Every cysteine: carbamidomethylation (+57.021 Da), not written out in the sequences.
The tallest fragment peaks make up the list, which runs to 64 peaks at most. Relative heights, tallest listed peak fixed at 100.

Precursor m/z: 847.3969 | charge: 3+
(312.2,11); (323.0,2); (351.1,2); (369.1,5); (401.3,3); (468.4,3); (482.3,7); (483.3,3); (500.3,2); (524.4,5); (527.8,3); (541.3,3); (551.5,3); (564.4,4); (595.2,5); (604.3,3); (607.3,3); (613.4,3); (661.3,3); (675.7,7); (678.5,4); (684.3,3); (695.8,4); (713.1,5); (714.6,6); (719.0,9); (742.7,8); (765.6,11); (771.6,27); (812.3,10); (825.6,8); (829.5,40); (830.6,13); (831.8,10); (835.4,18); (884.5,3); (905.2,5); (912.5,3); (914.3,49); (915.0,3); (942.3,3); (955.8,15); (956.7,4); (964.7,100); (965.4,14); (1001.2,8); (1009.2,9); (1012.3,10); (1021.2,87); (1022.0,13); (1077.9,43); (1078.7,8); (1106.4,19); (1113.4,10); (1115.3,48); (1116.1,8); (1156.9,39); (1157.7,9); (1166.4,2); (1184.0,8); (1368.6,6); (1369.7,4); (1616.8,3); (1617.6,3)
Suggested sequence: EVSALLTFSNEHASYTEHPDHR
Confidence in the match: 0.99
Modified residues: none; Elemental formula: C110H162N32O38; Theoretical neutral mass: 2539.1728 Da; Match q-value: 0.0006; Protein: Glutamate racemase (murI, A6QG53); Stretches of unproven order: E1-V2, F8-S14, T16-E17, P19-D20, H21-R22
Fragment annotation:
312.2: y2
369.1: b4-H2O
482.3: b5-H2O
500.3: b5
524.4: y4
527.8: y8++
595.2: b6-H2O
613.4: b6
661.3: y5
719.0: y18+++
765.6: y20-H2O+++
771.6: y20+++
825.6: b15++
831.8: y14-NH3++ or y14-H2O++
914.3: y15++
955.8: y16-H2O++ or y16-NH3++
964.7: y16++
1009.2: b18++
1012.3: y17-H2O++ or y17-NH3++
1021.2: y17++
1077.9: y18++
1106.4: b20-H2O++ or b20-NH3++
1113.4: y19++
1115.3: b20++
1156.9: y20++

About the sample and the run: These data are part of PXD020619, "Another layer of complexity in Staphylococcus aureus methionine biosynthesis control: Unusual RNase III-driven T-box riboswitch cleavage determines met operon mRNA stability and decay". Derived from Staphylococcus aureus subsp. aureus str. Newman. Proteolysis: trypsin. MS2 resolution: low (0.5 m/z tolerance).